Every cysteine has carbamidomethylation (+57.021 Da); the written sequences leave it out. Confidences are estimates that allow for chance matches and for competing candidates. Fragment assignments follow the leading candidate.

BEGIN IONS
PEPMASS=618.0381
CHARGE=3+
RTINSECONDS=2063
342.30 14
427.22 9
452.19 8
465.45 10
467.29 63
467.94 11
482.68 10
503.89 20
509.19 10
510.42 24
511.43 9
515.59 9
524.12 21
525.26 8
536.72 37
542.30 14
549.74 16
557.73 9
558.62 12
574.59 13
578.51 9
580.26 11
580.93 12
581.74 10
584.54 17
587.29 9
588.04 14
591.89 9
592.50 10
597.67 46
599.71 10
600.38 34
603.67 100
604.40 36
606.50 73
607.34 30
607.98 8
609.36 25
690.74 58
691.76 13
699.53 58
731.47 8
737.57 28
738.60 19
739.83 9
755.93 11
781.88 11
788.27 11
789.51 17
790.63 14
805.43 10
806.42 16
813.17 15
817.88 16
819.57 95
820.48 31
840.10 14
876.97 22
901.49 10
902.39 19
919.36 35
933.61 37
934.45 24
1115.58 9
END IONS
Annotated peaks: 510.42 y4, 737.57 y6, 933.61 y8, 467.29 y8(2+), 524.12 y9(2+), 699.53 y12(2+), 755.93 y13(2+), 813.17 y14(2+), 342.30 b3, 592.50 b5, 806.42 b7, 919.36 b8, 509.19 b9(2+), 1115.58 b10, 558.62 b10(2+), 789.51 b7-NH3, 511.43 y4+i, 934.45 y8+i
Ranked matches:
1) LNNIHTILPVLNHVVR, probability 0.99
Modified residues: none
Elemental formula: C84H142N26O21
Error: +4.4 ppm
Matched intensity: 29%
Bonds covered: 9 of 15
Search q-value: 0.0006
Observed mass: 1851.092 Da
Residues whose order the peaks leave open: L1-N2, T6-I7, L11-N12, H13-R16

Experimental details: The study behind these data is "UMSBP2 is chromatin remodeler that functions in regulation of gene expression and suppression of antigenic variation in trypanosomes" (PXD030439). Organism of origin: Trypanosoma brucei. Conditions of this sample: material: cell lysate; treatment: affinity pull-down with TbUMSBP2 bait; extract: high-salt eluate, SDS-PAGE gel band, tryptic digest. The peptides come from proteins digested with trypsin. Spectra from LTQ Orbitrap, fragmentation method CID. Fragment m/z values are accurate only to about 0.5.